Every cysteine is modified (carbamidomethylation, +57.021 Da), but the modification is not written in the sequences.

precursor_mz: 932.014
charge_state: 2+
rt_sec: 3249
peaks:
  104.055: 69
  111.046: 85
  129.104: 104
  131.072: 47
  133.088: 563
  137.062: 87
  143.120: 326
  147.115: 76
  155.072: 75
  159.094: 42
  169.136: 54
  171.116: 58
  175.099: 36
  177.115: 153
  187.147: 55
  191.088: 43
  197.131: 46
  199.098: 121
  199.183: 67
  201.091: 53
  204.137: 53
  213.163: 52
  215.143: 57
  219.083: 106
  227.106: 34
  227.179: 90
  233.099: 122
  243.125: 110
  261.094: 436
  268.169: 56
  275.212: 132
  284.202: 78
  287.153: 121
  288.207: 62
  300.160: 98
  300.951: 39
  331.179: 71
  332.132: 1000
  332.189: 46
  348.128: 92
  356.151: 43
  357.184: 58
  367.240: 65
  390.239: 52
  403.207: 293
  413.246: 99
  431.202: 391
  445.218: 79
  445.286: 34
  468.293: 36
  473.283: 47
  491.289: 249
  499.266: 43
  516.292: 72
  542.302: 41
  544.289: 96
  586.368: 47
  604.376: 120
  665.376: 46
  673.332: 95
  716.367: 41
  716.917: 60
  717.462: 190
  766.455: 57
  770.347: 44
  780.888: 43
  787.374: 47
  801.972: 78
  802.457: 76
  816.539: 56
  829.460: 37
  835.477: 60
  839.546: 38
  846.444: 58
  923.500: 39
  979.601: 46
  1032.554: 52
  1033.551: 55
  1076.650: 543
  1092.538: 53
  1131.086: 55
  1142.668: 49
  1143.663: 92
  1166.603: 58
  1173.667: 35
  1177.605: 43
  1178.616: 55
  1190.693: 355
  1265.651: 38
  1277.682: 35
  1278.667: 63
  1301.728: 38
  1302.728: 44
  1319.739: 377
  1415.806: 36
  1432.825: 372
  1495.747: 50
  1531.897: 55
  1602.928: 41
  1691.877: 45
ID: MEAVLENPYVLITDKK
Estimated probability: 0.99
Mods: none | Calculated monoisotopic mass: 1861.9859 Da | Precursor neutral mass: 1862.013 Da | Residues whose order the peaks leave open: M1-E2, Y9-V10
Peak annotations:
332.132 b3
1076.650 y9
261.094 b2
431.202 b4
1319.739 y11
1432.825 y12
1190.693 y10
143.120 AV-CO internal
403.207 a4
491.289 y4
717.462 y6
275.212 y2
233.099 a2
604.376 y5
129.104 y1-H2O
413.246 EAVL internal
300.160 EAV internal
544.289 b5
673.332 b6
227.179 LI internal
284.202 AVL internal
801.972 y14^2+
147.115 y1
516.292 a5
104.055 immonium M
199.183 LI-CO internal
716.917 y12^2+
357.184 LEN internal
171.116 AV internal
766.455 y13^2+
215.143 IT internal
187.147 IT-CO internal
1531.897 y13
201.091 EA internal
390.239 y3
213.163 VL internal
586.368 y5-H2O
787.374 b7
473.283 y4-H2O
979.601 y8
197.131 IT-H2O internal
770.347 b7-NH3
1302.728 y11-H2O isotope
1602.928 y14
923.500 prec-NH3^2+
1301.728 y11-H2O
1415.806 y12-NH3
1173.667 y10-NH3

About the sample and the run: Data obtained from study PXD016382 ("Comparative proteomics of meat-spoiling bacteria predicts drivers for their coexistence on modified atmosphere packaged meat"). Digest: trypsin. Measured on Q Exactive HF-X (HCD).